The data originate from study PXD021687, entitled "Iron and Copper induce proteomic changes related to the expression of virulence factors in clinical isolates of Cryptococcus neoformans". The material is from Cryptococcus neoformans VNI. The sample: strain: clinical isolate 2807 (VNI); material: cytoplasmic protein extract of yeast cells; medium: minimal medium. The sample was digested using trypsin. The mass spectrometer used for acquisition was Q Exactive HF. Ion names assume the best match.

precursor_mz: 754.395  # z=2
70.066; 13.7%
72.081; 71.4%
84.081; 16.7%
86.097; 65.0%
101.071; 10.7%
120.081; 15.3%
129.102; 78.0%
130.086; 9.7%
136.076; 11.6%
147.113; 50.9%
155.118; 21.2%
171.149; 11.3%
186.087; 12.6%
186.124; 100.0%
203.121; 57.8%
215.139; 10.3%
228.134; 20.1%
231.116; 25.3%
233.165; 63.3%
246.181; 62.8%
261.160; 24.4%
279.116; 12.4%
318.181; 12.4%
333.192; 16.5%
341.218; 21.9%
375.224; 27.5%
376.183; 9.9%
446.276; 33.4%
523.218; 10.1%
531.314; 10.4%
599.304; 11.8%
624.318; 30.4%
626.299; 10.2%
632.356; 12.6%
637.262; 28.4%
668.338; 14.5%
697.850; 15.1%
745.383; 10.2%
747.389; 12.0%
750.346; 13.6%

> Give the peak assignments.
147.113 → y1 +K
246.181 → y2 +V
375.224 → y3 +E
531.314 → y5 +GV
747.389 → y7 +SE
624.318 → y11²⁺
697.850 → y12²⁺ +F
261.160 → b2 +LF
318.181 → b3 +G
446.276 → b4 +K
632.356 → b5 +W
129.102 → y1-H2O
130.086 → y1-NH3
233.165 → a2
745.383 → precursor-H2O²⁺
186.124 → GK internal
333.192 → FGK internal
72.081 → immonium V
84.081 → immonium K-NH3
86.097 → immonium L/I
120.081 → immonium F

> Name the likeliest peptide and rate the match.
LFGKWESEGVEVK (firm, 99%)